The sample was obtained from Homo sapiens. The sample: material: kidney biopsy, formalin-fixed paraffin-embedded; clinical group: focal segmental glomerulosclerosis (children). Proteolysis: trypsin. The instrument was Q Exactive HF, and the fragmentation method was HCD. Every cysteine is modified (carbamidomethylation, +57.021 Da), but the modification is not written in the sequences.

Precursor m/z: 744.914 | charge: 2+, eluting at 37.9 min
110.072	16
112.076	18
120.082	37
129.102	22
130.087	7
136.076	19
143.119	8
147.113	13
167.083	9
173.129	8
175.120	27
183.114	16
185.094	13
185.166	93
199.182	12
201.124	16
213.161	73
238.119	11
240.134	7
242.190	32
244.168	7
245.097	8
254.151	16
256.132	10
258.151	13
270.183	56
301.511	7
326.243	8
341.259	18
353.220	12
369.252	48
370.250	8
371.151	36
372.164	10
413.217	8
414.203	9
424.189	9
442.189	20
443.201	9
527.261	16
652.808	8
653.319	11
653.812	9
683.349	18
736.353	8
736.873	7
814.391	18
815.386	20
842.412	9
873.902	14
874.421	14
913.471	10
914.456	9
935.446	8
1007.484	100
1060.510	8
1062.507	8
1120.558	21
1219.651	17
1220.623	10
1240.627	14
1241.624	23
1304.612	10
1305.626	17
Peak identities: none made
Top candidate: unidentified